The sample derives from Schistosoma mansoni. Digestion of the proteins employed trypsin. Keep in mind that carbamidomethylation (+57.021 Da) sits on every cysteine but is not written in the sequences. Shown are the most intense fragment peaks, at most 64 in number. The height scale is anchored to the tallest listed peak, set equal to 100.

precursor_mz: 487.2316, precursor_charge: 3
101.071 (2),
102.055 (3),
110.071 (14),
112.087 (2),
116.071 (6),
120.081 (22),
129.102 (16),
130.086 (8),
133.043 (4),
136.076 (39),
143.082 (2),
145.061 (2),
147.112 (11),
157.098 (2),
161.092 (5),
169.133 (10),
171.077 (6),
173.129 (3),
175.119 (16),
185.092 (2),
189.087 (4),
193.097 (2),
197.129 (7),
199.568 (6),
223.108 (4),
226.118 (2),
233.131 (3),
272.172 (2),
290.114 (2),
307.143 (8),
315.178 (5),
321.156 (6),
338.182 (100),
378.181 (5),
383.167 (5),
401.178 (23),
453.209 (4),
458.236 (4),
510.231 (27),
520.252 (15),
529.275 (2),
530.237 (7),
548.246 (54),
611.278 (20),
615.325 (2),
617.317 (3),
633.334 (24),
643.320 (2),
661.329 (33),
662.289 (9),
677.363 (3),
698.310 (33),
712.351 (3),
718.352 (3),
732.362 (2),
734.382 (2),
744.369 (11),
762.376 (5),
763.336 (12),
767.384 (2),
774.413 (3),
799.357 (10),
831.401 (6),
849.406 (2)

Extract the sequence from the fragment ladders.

The precursor at m/z 487.2316 with charge 3+ has a neutral mass of 1458.673 Da.

Take water plus a proton (19.018) as the start and read the y series from the C-terminus:
y1 175.119: +156.101 = R
y2 338.182: +163.063 = Y
y3 453.209: +115.027 = D
y4 510.231: +57.022 = G
y5 611.278: +101.047 = T
y6 698.310: +87.032 = S
y7 799.357: +101.047 = T
The whole peptide (MH+) lies 660.32 above the last y ion, matching unidentified residues

b fragments, read from the N-terminus, starting with one proton (1.007):
b? 401.178: +400.171 = unidentified residues
b? 548.246: +147.068 = F
b? 661.329: +113.083 = L/I
b? 762.376: +101.047 = T
b? 849.406: +87.030 = S

Reading, N- to C-terminus: (400.171 Da)FLTSTGDYR (unresolved stretches are given as masses). I and L are not distinguished.

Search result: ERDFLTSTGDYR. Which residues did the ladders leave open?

Gap 400.171 -> ERD (400.171)
Its calculated mass is 1458.674 Da, and the precursor gives 1458.673.

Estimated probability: 99%
Peak labels: a1 102.055 | imm. R-NH3 112.087 | imm. F 120.081 | imm. Y 136.076 | TS-CO internal 161.092 | TS-H2O internal 171.077 | y1 175.119 | TS internal 189.087 | y2-NH3 321.156 | y2 338.182 | b3-H2O 383.167 | b3 401.178 | y3 453.209 | y4 510.231 | a4 520.252 | b4-H2O 530.237 | b4 548.246 | y5 611.278 | a5 633.334 | b5-H2O 643.320 | b5 661.329 | y6 698.310 | a6 734.382 | b6-H2O 744.369 | b6 762.376 | y7 799.357 | b7-H2O 831.401 | b7 849.406